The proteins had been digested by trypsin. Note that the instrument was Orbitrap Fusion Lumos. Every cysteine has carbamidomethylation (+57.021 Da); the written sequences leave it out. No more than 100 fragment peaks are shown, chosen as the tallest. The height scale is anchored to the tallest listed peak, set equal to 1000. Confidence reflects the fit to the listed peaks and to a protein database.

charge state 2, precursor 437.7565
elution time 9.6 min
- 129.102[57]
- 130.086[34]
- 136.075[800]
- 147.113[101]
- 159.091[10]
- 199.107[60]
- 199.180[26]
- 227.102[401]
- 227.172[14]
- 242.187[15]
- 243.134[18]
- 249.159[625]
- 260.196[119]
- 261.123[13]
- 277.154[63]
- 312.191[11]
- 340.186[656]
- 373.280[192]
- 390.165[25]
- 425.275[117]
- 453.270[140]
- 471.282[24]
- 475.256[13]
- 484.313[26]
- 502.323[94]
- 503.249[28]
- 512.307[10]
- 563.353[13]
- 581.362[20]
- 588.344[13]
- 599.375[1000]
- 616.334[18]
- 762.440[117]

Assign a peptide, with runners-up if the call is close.
#1 KM(+15.99)PEILK, probability 0.98

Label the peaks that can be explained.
[(129.102, "y1-H2O"), (130.086, "y1-NH3"), (147.113, "y1"), (242.187, "y2-H2O"), (260.196, "y2"), (340.186, "int. PEI"), (373.280, "y3"), (453.270, "int. PEIL"), (484.313, "y4-H2O"), (502.323, "y4"), (581.362, "y5-H2O"), (599.375, "y5")]

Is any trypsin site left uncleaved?
Count: 1. Location: after K1.